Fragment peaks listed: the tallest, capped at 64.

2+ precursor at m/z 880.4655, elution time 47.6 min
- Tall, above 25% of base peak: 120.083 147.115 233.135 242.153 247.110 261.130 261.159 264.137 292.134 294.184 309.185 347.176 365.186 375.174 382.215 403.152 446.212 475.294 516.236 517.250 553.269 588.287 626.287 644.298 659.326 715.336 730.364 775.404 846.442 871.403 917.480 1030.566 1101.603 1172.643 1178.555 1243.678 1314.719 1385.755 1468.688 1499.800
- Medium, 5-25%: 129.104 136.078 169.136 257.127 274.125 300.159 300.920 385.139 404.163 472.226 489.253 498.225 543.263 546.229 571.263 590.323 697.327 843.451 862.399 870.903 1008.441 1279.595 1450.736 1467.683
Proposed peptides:
#1 M(ox)INAAAAALAANADTINK, very strong, 99%
Formula: C73H126N22O26S | Matched intensity: 57% | Backbone bonds with an ion: 14 of 17 | Observed mass: 1758.916 Da
Interpreted peaks: y1 +K = 147.115, y2 +N = 261.159, y4 +TI = 475.294, y5 +D = 590.323, y7 +NA = 775.404, y8 +A = 846.442, y9 +A = 917.480, y10 +L = 1030.566, y11 +A = 1101.603, y12 +A = 1172.643, y13 +A = 1243.678, y14 +A = 1314.719, y15 +A = 1385.755, y16 +N = 1499.800, b2 +M(ox)I = 261.130, b3 +N = 375.174, b4 +A = 446.212, b5 +A = 517.250, b6 +A = 588.287, b7 +A = 659.326, b8 +A = 730.364, b9 +L = 843.451, y1-18 = 129.104, b4-64 = 382.215, b6-17 = 571.263, a2 = 233.135, a3 = 347.176, a5 = 489.253, internal NAA = 257.127

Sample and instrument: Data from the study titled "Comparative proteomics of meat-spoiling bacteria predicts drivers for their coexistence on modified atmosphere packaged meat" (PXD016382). Conditions of this sample: material: bacterial cells; medium: meat simulation medium; time: exponential growth phase. The protease used was trypsin. Peptides were fragmented with HCD and the spectra were recorded on Q Exactive HF-X.